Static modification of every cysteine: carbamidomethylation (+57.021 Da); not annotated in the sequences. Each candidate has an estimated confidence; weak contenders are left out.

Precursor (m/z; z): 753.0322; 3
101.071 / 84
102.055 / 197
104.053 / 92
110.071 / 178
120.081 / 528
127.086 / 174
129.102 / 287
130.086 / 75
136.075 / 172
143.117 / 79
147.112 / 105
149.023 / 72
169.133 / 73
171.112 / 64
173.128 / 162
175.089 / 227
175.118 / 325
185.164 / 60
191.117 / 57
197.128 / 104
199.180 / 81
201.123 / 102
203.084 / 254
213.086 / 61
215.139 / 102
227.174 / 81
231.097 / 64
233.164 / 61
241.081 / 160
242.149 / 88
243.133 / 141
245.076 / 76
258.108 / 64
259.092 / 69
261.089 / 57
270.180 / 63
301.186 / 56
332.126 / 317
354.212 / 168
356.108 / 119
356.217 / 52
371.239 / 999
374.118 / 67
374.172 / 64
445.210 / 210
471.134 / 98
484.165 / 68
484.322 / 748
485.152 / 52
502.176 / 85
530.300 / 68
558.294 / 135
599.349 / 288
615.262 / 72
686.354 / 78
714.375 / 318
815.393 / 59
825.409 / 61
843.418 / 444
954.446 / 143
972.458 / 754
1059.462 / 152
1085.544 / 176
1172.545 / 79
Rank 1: AMELLQEEDLIEEDDIPVR, probability 0.99
Chemical formula: C96H157N23O37S | Monoisotopic mass: 2256.0831 Da | Intensity explained: 75% | Cleavages seen: 15 of 18 | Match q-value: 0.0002 | Residues the ladder does not order: A1-M2, E8-D9, P17-V18
Annotated peaks:
| m/z | ion |
|---|---|
| 101.071 | Q immonium |
| 102.055 | E immonium |
| 104.053 | M immonium |
| 169.133 | int. PV-CO |
| 175.089 | a2 |
| 175.118 | y1 |
| 197.128 | int. PV |
| 199.180 | int. LL-CO |
| 203.084 | b2 |
| 215.139 | int. EL-CO |
| 227.174 | int. LL |
| 231.097 | int. EE-CO |
| 241.081 | int. EE-H2O |
| 242.149 | int. LQ |
| 243.133 | int. EL |
| 245.076 | int. ED |
| 258.108 | int. QE |
| 259.092 | int. EE |
| 261.089 | int. ME |
| 332.126 | b3 |
| 354.212 | y3-NH3 |
| 356.108 | int. EED-H2O |
| 356.217 | int. ELL |
| 371.239 | y3 |
| 374.118 | int. EED |
| 374.172 | int. MEL |
| 445.210 | b4 |
| 484.322 | y4 |
| 502.176 | int. QEED |
| 530.300 | a5 |
| 558.294 | b5 |
| 599.349 | y5 |
| 686.354 | b6 |
| 714.375 | y6 |
| 815.393 | b7 |
| 825.409 | y7-H2O |
| 843.418 | y7 |
| 954.446 | y8-H2O |
| 972.458 | y8 |
| 1059.462 | b9 |
| 1085.544 | y9 |
| 1172.545 | b10 |

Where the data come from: The protein sample was treated with trypsin for digestion. Which instrument? Q Exactive HF-X.